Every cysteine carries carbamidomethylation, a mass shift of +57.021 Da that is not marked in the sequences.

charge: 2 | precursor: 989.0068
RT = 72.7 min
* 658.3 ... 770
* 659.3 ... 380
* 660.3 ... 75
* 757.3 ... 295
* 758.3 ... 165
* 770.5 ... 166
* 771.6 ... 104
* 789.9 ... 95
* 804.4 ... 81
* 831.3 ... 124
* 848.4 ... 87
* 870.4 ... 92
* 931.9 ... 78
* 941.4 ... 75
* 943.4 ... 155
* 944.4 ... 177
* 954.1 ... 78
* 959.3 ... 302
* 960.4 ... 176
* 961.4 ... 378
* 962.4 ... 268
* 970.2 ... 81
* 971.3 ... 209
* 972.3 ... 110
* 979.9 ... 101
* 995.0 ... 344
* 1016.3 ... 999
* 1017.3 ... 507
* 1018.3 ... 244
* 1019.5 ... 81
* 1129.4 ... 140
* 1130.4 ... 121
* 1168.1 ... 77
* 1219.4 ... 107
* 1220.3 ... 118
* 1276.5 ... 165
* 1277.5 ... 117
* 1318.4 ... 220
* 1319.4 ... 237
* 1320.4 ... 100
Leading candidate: QLAVMSAFLGPDQLETEK
Conf.: about even, 60%
Also possible: anything else - about even, 40%
Observed mass: 1975.999 Da
Fragment matches: 831.3 is b8-NH3, 848.4 is b8, 941.4 is y8-H2O, 943.4 is b9-H2O, 944.4 is b9-NH3, 959.3 is y8, 960.4 is y8 isotope, 961.4 is b9, 962.4 is b9 isotope, 979.9 is precursor-H2O^2+, 1016.3 is y9, 1017.3 is y9 isotope, 1129.4 is y10, 1130.4 is y10 isotope, 1276.5 is y11, 1277.5 is y11 isotope

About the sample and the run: The peptides come from proteins digested with trypsin. The method of fragmentation was CID. Fragments were measured at unit resolution, so match them within 0.5 m/z.